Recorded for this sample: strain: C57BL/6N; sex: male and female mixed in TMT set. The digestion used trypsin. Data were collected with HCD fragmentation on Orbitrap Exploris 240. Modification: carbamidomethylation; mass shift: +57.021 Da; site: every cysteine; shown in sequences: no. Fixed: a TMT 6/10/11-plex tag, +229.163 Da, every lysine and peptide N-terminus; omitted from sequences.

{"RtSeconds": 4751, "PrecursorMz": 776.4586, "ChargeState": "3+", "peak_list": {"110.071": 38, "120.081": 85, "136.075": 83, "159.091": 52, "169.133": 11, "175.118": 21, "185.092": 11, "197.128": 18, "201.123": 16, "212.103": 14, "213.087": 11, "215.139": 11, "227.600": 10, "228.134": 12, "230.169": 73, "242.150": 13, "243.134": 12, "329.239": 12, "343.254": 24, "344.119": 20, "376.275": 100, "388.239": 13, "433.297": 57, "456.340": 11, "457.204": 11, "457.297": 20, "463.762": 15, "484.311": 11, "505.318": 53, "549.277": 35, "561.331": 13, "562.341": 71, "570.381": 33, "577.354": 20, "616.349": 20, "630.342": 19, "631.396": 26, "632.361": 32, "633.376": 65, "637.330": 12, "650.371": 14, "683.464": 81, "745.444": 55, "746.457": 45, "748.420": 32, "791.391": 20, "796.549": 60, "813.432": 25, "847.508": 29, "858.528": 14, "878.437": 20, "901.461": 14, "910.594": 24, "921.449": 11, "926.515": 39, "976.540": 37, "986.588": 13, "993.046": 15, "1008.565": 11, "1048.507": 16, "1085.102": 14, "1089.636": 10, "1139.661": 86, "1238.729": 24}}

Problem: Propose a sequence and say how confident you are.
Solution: VQLLLNGGDVLETLQEK
Estimated confidence: 99%

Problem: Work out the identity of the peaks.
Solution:
230.17,tag ion
329.24,b1
344.12,internal NGGD
376.28,y1
457.30,b2
505.32,y2
570.38,b3
616.35,y3-NH3
633.38,y3
683.46,b4
746.46,y4
796.55,b5
847.51,y5
910.59,b6
1089.64,y7
1139.66,b9
1238.73,b10

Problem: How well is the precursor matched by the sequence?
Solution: theoretical_mz=776.4577; error=+1.1 ppm.

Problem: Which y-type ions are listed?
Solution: y1, y2, y3, y4, y5 and y7.

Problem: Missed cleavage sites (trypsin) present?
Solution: None.

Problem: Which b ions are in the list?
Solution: b1, b2, b3, b4, b5, b6, b9 and b10.